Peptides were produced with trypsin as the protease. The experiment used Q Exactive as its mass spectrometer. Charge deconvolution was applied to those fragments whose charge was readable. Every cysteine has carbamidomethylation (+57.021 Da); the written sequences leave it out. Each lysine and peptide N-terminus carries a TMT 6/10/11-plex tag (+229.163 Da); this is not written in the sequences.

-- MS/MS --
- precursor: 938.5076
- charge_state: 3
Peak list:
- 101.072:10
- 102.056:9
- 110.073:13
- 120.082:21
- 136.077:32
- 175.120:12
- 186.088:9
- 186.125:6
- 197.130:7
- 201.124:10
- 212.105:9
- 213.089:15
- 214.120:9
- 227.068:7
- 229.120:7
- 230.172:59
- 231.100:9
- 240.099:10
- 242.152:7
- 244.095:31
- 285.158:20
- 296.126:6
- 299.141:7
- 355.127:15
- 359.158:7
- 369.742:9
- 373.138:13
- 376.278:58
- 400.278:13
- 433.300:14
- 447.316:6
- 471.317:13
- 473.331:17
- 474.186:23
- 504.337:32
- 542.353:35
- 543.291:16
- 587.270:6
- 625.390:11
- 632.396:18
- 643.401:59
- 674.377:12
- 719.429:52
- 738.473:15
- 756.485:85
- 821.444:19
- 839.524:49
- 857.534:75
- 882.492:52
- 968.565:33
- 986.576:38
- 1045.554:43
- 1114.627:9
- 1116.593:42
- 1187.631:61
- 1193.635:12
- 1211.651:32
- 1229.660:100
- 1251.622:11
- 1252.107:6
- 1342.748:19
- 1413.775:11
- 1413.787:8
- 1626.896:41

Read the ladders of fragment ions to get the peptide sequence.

Precursor record: m/z 938.5076 | charge 3+ | neutral mass 2812.501 Da.

y series, C-terminal end first, starting from the mass of water plus a proton (19.018):
y1 376.278: +357.260 = K(+229.16)
y2 504.337: +128.059 = Q
y3 632.396: +128.059 = Q
y4 719.429: +87.033 = S
y5 882.492: +163.063 = Y
y6 1045.554: +163.062 = Y
y7 1116.593: +71.039 = A
y8 1187.631: +71.038 = A
Remainder from the last y ion to MH+: 1625.88 = a gap (residues unknown)

b series from the N-terminal end, starting value H+ (1.007):
b2 400.278: +399.271 = possibly A + V, or G + L/I, after taking off the terminal +229.16
b3 471.317: +71.039 = A
b4 542.353: +71.036 = A
b5 643.401: +101.048 = T
b6 756.485: +113.084 = L/I
b7 857.534: +101.049 = T
b8 986.576: +129.042 = E
b9 1114.627: +128.051 = Q
b10 1229.660: +115.033 = D
b11 1342.748: +113.088 = L/I
b12 1413.775: +71.027 = A
b14 1626.896: +213.121 = possibly G + R, or N + V

Combined: (399.271 Da)AATLTEQDLA(213.121 Da)AAYYSQQK. These steps give only the mass of each gap. Read L as L or I.

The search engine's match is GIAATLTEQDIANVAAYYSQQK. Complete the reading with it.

Gap 399.271 -> (+229.16)-GI (399.268)
Gap 213.121 -> NV (213.111)
Whole peptide: calculated 2812.501 Da, measured 2812.501.

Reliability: confident
Peak assignments: {"1229.660": "b10", "756.485": "b6", "857.534": "b7", "1187.631": "y8", "643.401": "b5", "230.172": "whole tag", "376.278": "y1", "719.429": "y4", "882.492": "y5", "839.524": "b7-H2O", "1045.554": "y6", "1116.593": "y7", "1626.896": "b14", "986.576": "b8", "542.353": "b4", "968.565": "b8-H2O", "1211.651": "b10-H2O", "504.337": "y2", "136.077": "Y immonium", "244.095": "internal QD", "474.186": "internal TEQD", "285.158": "internal ANV", "1342.748": "b11", "632.396": "y3", "355.127": "internal EQD-H2O", "738.473": "b6-H2O", "213.089": "internal TE-H2O", "400.278": "b2", "373.138": "internal EQD", "471.317": "b3", "1413.775": "b12", "625.390": "b5-H2O", "201.124": "internal DI-CO", "101.072": "Q immonium", "214.120": "internal NV", "231.100": "internal TE", "186.088": "internal AN", "102.056": "E immonium", "1114.627": "b9", "359.158": "internal TEQ", "229.120": "internal DI", "242.152": "internal VAA", "186.125": "internal NV-CO"}